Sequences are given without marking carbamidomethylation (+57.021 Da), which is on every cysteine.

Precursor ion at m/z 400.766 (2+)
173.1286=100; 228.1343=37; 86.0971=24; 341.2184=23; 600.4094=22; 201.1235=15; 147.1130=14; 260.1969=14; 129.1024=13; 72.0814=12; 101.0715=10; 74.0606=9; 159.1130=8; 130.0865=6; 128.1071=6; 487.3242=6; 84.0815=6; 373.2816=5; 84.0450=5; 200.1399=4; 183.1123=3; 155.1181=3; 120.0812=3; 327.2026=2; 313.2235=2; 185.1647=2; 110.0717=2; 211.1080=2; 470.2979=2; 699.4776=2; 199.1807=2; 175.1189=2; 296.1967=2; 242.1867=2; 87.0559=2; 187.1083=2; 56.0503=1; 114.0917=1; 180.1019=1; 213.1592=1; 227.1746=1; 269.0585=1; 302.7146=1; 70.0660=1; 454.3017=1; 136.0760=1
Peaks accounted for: imm(V) 72.0814, a1 74.0606, imm(K-NH3) 84.0815, imm(L/I) 86.0971, imm(N) 87.0559, y1-H2O 129.1024, y1-NH3 130.0865, y1 147.1130, a2 173.1286, b2-H2O 183.1123, internal-VL-CO 185.1647, internal-IL-CO 199.1807, internal-LN-CO 200.1399, b2 201.1235, internal-VL 213.1592, internal-IL 227.1746, internal-LN 228.1343, y2-H2O 242.1867, y2 260.1969, b3-H2O 296.1967, internal-VLN 327.2026, internal-LNI 341.2184, y3 373.2816, internal-LNIL 454.3017, y4-NH3 470.2979, y4 487.3242, y5 600.4094, y6 699.4776
Best match: TVLNILK
Match probability: 99%
Close rivals: none close
Modified residues: none | Elemental formula: C37H69N9O10 | Intensity explained: 86% | Order not shown by the fragments: none

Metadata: Organisms in this study: Caenorhabditis elegans and Homo sapiens. The enzyme used for digestion was trypsin. Spectra were recorded on Q Exactive HF using HCD fragmentation.